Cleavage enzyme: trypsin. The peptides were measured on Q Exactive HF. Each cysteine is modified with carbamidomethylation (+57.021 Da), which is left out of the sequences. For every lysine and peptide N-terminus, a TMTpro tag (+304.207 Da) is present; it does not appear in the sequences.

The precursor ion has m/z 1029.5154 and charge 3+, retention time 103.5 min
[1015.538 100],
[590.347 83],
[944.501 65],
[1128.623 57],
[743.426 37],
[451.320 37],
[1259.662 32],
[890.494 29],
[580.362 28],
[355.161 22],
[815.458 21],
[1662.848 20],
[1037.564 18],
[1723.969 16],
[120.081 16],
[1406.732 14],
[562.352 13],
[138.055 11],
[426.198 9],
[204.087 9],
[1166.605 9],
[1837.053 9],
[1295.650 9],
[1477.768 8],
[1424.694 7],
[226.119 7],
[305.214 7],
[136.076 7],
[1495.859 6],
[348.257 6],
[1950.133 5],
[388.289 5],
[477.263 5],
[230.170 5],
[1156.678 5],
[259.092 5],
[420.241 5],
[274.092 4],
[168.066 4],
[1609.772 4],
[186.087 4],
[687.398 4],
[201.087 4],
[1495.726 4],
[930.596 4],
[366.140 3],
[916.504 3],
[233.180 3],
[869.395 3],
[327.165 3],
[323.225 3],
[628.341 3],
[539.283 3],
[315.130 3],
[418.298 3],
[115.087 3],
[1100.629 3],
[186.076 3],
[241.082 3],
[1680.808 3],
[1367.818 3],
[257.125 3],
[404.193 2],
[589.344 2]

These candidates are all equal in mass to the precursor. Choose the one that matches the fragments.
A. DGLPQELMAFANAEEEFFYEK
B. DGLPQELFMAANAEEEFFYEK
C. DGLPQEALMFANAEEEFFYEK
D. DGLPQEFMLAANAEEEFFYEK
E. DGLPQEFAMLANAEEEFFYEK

Option C: DGLPQEALMFANAEEEFFYEK. Ion matches (b and y): 21 for A, 20 for B, 23 for C, 20 for D and 20 for E.

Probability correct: 0.99
Fragment assignments:
y1 451.32
y2 580.36
y3 743.43
y4 890.49
y5 1037.56
y6 1166.61
y7 1295.65
y8 1424.69
y9 1495.73
y10 1609.77
y11 1680.81
b1 420.24
b2 477.26
b3 590.35
b4 687.40
b5 815.46
b6 944.50
b7 1015.54
b8 1128.62
b9 1259.66
b10 1406.73
b11 1477.77
b13 1662.85
a3 562.35
a6 916.50
a8 1100.63
int. AN 186.09
int. EA 201.09
int. PQ 226.12
int. EE-H2O 241.08
int. ANA 257.13
int. EE 259.09
int. NAE 315.13
int. PQE 355.16
int. FANA 404.19
int. PQEA 426.20
int. PQEAL 539.28
immonium F 120.08
immonium Y 136.08
whole tag 305.21